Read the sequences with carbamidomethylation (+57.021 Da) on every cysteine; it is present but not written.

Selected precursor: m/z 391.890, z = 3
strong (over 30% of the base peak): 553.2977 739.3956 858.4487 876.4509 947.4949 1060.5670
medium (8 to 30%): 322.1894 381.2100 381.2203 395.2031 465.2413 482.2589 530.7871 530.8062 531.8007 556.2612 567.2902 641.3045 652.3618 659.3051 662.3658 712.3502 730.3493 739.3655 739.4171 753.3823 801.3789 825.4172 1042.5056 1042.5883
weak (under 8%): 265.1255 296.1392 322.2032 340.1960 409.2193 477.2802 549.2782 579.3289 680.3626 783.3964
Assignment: LIAHSVATYAK (0.99)
Modifications: none | Molecular formula: C54H88N14O15 | Monoisotopic mass: 1172.6554 Da | Explained intensity: 58% | Bond coverage: 8 of 10 | Observed mass: 1172.648 Da
Fragment ions:
| m/z | ion |
|---|---|
| 739.3956 | y7 |
| 876.4509 | y8 |
| 553.2977 | y5 |
| 1060.5670 | y10 |
| 947.4949 | y9 |
| 858.4487 | y8-H2O |
| 530.7871 | y10²⁺ |
| 465.2413 | y4-NH3 |
| 652.3618 | y6 |
| 482.2589 | y4 |
| 381.2100 | y3 |
| 395.2031 | internal-AHSV |
| 409.2193 | internal-IAHS |

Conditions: Protease used: trypsin. Measured on autoflex (CID).